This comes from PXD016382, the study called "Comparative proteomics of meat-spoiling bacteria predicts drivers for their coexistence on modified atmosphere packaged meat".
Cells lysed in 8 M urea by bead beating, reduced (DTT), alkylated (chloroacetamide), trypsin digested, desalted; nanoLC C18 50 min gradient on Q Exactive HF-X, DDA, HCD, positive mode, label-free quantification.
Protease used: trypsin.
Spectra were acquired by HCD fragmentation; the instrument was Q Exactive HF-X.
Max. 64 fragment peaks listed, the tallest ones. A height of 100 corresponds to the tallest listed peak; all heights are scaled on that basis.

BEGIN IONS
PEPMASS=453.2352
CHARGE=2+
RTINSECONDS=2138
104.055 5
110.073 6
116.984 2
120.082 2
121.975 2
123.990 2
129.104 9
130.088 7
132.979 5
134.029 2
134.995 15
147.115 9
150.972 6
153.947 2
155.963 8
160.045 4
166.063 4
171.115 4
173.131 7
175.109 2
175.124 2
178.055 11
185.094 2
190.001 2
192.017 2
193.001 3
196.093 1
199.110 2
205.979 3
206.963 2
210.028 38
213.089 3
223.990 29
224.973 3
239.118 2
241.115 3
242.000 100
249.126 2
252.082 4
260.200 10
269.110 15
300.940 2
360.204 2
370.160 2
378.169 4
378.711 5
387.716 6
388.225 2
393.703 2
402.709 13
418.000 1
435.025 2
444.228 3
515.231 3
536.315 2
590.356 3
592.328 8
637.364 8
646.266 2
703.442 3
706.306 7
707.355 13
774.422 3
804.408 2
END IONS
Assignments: y1 (147.115) | y2 (260.200) | y4 (536.315) | y5 (637.364) | y6 (774.422) | y6^2+ (387.716) | b2 (269.110) | b3 (370.160) | y1-H2O (129.104) | y1-NH3 (130.088) | y6-H2O^2+ (378.711) | a2 (241.115) | p-H2O^2+ (444.228) | Imm-M (104.055) | Imm-H (110.073) | Imm-F (120.082)
Top candidate: MHTFEIK (0.99)
Mass error: +9.0 ppm | Bonds covered: 5 of 6 | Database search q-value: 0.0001 | Residues whose order the peaks leave open: F4-E5